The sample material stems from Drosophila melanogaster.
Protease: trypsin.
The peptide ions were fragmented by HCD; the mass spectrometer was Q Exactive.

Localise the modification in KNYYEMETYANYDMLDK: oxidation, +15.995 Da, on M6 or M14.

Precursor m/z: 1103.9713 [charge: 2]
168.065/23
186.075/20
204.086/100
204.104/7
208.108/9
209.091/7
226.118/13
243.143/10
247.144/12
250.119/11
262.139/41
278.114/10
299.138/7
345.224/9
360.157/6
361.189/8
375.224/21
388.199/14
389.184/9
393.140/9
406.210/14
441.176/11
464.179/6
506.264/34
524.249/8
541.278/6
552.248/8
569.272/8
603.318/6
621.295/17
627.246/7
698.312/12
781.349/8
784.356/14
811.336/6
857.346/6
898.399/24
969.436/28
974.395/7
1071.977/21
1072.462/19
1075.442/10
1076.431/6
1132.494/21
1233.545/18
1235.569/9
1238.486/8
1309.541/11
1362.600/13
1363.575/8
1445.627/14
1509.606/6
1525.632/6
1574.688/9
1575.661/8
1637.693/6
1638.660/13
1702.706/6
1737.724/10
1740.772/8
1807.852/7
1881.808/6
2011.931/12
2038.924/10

Site = M6; peptide = KNYYEM(+15.99)ETYANYDMLDK. It is M6, and not M14, that fits y4 at 506.264, y7 at 898.399 and y8 at 969.436.

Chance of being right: 0.99
Fragment annotation: {"y2": 262.139, "y3": 375.224, "y4": 506.264, "y5": 621.295, "y6": 784.356, "y7": 898.399, "y8": 969.436, "y9": 1132.494, "y10": 1233.545, "y11": 1362.600, "y12": 1509.606, "y13": 1638.660, "b2": 243.143, "b3": 406.210, "b4": 569.272, "b5": 698.312, "b7": 974.395, "b8": 1075.442, "b9": 1238.486, "b10": 1309.541, "y12-CH4SO": 1445.627, "y13-NH3++": 811.336, "y14-CH4SO": 1737.724, "b2-NH3": 226.118, "b3-H2O": 388.199, "b3-NH3": 389.184, "b4-NH3": 552.248, "b6-CH4SO": 781.349, "b15-CH4SO": 1881.808, "a4": 541.278, "parent-CH4SO++": 1071.977, "int(NY-CO)": 250.119, "int(NY)": 278.114, "int(DML)": 360.157, "int(NYD)": 393.140, "int(NYY)": 441.176, "int(ANYD)": 464.179}